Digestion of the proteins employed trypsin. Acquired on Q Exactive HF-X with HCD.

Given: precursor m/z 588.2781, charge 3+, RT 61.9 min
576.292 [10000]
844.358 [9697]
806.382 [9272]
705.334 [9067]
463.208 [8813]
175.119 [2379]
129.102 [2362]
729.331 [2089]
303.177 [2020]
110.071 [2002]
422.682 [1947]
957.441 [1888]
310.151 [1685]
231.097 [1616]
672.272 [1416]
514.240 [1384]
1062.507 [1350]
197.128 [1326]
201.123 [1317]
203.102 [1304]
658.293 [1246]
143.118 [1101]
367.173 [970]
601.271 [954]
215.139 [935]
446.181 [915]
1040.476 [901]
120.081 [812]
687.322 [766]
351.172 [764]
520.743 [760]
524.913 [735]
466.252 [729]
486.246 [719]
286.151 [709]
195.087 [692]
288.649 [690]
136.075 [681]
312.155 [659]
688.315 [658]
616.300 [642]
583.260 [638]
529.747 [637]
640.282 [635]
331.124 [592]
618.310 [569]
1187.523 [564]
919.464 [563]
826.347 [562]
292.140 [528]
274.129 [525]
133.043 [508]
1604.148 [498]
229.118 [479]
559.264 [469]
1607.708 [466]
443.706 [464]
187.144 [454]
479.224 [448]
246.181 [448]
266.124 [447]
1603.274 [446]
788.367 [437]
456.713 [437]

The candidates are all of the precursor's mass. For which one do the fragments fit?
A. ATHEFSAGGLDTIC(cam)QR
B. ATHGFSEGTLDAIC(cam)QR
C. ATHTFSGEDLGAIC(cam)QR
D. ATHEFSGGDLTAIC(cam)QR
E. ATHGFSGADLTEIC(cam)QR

E
Matched b and y ions per candidate: 7 for A, 10 for B, 7 for C, 7 for D and 20 for E.

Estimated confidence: 99%
Identified fragments: 175.119 y1+, 303.177 y2+, 463.208 y3+, 576.292 y4+, 288.649 y4++, 705.334 y5+, 806.382 y6+, 919.464 y7+, 310.151 b3+, 367.173 b4+, 514.240 b5+, 601.271 b6+, 658.293 b7+, 729.331 b8+, 844.358 b9+, 422.682 b9++, 957.441 b10+, 479.224 b10++, 529.747 b11++, 1187.523 b12+, 286.151 y2-NH3+, 446.181 y3-NH3+, 559.264 y4-NH3+, 687.322 y5-H2O+, 788.367 y6-H2O+, 292.140 b3-H2O+, 583.260 b6-H2O+, 640.282 b7-H2O+, 826.347 b9-H2O+, 1040.476 b11-H2O+, 520.743 b11-H2O++, 486.246 a5+, 187.144 internal LT-CO, 195.087 internal HG, 197.128 internal LT-H2O, 201.123 internal DL-CO, 203.102 internal TE-CO, 215.139 internal LT, 229.118 internal DL, 231.097 internal TE, 331.124 internal SGAD, 110.071 imm(H), 120.081 imm(F), 133.043 imm(C(cam))